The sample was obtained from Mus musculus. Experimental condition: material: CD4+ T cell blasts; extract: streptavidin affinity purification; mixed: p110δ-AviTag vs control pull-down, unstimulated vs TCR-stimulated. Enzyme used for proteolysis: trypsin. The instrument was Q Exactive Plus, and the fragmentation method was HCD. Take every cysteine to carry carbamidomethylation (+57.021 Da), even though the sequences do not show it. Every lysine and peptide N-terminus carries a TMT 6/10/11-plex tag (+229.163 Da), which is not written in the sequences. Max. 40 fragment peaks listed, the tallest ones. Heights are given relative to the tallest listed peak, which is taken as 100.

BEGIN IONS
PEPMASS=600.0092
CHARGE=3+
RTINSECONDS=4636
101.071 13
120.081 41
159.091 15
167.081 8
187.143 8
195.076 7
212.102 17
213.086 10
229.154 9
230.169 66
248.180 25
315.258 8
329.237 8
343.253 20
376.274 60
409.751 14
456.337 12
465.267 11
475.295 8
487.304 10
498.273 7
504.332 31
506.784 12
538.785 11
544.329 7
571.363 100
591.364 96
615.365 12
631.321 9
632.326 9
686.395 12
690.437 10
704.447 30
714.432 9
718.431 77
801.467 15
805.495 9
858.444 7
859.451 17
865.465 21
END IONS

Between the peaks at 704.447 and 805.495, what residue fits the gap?
A difference of 101.048 is observed; it matches threonine (T), residue mass 101.048.

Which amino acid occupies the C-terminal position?
Lysine, i.e. K.

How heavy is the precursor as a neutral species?
With 1.00728 as the proton mass, (m/z − 1.00728) × 3 = 1797.006 Da.

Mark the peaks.
101.071 is imm. Q, 120.081 is imm. F, 230.169 is tag ion, 315.258 is a1, 343.253 is b1, 376.274 is y1, 456.337 is b2, 487.304 is y2-NH3, 504.332 is y2, 571.363 is b3, 591.364 is y3, 690.437 is a4, 704.447 is y4, 718.431 is b4, 801.467 is b5-CH4SO, 805.495 is y5, 865.465 is b5

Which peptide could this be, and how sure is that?
LLDFM(ox)QTLSQK - 99%

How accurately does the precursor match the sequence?
That is an error of -3.0 ppm, since the calculated m/z is 600.0110.